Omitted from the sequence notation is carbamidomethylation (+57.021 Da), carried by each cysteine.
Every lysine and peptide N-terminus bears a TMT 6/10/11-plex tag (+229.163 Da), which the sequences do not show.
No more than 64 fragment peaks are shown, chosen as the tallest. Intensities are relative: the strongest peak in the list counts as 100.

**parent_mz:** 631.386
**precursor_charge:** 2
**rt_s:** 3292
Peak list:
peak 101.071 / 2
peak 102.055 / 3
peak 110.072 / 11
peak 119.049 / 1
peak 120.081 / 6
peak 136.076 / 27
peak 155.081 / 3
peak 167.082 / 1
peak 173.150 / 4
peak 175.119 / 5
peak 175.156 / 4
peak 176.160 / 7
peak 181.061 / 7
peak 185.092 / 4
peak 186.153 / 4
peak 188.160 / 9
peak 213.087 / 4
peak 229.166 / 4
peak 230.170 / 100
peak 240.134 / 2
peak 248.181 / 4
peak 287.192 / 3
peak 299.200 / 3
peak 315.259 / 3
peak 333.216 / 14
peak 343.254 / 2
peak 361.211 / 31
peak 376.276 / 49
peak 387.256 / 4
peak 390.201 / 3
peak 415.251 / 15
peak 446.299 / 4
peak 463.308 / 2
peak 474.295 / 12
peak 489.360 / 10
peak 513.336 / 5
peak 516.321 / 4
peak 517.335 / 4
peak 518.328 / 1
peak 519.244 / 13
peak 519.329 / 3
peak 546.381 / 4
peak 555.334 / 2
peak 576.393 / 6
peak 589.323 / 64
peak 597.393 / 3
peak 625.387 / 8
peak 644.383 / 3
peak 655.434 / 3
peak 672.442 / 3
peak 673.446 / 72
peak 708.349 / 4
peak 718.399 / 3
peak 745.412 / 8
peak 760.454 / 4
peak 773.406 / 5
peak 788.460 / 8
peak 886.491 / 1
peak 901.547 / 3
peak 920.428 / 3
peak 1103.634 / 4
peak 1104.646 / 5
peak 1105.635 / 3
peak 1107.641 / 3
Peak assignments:
mz,ion
376.276,y1
489.360,y2
576.393,y3
673.446,y4
361.211,b1
474.295,b2
589.323,b3
773.406,b5
886.491,b6
655.434,y4-18
333.216,a1
446.299,a2
745.412,a5
167.082,int PS-18
185.092,int PS
213.087,int DP
230.170,intact tag
Ranked matches:
1. MLDPSIK, probability 99%
Mods: only the fixed ones | Theoretical neutral mass: 1260.7517 Da | Share of listed intensity explained: 63% | Bonds covered: 6 of 6 | Source protein: Methionine adenosyltransferase 2 subunit beta (Mat2b, Q99LB6) | Residues: 239-245 | Species: Mus musculus | Precursor neutral mass: 1260.757 Da

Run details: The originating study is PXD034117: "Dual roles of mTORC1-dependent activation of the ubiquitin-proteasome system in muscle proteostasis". organism=Mus musculus. Proteins were subjected to digestion with trypsin. Data were collected on Q Exactive HF.